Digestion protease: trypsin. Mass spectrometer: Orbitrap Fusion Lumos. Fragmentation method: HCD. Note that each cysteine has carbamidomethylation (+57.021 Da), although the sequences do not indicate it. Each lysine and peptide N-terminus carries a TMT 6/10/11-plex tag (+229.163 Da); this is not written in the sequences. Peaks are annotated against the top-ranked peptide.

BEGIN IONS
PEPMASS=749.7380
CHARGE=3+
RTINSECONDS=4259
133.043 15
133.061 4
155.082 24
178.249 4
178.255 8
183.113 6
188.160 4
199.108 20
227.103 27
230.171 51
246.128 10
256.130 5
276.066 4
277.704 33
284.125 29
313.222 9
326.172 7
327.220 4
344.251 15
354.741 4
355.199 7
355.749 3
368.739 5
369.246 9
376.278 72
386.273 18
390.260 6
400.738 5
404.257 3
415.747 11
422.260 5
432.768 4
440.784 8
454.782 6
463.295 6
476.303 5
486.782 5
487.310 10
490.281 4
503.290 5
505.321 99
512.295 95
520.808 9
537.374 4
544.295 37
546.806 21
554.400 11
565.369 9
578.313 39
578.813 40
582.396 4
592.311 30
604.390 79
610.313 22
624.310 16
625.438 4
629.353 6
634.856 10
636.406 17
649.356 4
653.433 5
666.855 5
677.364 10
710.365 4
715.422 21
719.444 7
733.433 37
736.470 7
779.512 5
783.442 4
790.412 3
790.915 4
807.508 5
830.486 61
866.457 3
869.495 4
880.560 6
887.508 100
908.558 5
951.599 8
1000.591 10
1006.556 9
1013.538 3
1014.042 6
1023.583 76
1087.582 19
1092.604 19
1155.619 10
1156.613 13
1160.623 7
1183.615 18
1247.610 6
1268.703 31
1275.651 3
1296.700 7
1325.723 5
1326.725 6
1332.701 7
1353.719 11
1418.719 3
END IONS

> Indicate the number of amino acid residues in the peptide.
Peptide length = 16 residues.

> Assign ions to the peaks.
C(cam) immonium (133.043); internal GP (155.082); internal PE-28 (199.108); internal PE (227.103); whole tag (230.171); internal DC (276.066); internal GPE (284.125); internal PEV (326.172); b4(2+) (327.220); y1 (376.278); b1 (386.273); b5(2+) (400.738); y5(2+) (415.747); b7(2+) (486.782); y2-18 (487.310); y2 (505.321); b8(2+) (544.295); a3 (554.400); b3-17 (565.369); b3 (582.396); y3 (604.390); b9(2+) (624.310); a4 (625.438); b4-17 (636.406); b4 (653.433); y4-18 (715.422); y4 (733.433); b5-64 (736.470); b5-17 (783.442); b6-64 (807.508); y5 (830.486); y6-18 (869.495); y6 (887.508); b7-64 (908.558); y7 (1000.591); b8-64 (1023.583); b8 (1087.582); y8 (1160.623); b9-64 (1183.615); b9 (1247.610); y9 (1275.651); b10-64 (1296.700); b11-64 (1353.719)

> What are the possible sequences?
{"RPVAM[+15.9949]ATDCIGPEVEK": "99%"}

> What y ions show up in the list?
y1, y2, y3, y4, y5, y6, y7, y8 and y9.

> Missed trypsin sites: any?
None.